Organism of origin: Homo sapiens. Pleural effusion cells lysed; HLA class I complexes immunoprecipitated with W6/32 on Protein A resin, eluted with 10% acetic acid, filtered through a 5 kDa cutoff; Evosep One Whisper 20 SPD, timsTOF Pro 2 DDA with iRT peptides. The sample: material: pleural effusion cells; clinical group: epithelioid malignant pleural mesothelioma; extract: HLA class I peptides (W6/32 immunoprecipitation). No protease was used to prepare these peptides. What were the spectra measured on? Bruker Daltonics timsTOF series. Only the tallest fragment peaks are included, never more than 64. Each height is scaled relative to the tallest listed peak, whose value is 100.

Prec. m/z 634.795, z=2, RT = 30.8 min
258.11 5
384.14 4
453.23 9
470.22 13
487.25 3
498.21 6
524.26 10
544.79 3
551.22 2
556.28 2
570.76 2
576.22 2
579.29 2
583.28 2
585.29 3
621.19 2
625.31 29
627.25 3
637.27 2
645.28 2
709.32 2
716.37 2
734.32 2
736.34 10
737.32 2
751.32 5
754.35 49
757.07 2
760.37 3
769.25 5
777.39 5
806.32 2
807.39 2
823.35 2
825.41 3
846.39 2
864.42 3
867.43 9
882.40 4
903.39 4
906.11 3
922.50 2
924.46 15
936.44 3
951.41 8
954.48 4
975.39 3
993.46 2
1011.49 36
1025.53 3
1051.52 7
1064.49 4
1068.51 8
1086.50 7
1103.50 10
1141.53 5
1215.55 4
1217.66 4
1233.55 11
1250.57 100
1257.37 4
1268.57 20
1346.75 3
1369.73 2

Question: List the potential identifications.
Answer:
- QESGIETAMRF: 99%

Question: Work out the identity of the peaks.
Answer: 258.11 (b_2) | 384.14 (b_4-H2O) | 453.23 (y_3) | 498.21 (b_5-NH3) | 524.26 (y_4) | 570.76 (y_10++) | 625.31 (y_5) | 627.25 (b_6-NH3) | 736.34 (y_6-H2O) | 737.32 (y_6-NH3) | 754.35 (y_6) | 867.43 (y_7) | 924.46 (y_8) | 993.46 (y_9-H2O) | 1011.49 (y_9) | 1086.50 (b_10-NH3) | 1103.50 (b_10)

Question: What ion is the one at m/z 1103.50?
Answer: m/z 1103.50 is b_10: the first 10 residues (QESGIETAMR), charge 1+.

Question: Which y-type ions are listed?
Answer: y3, y4, y5, y6, y7, y8, y9 and y10.

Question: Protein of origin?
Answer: Syndecan-3 (SDC3, O75056), residues 89 to 99.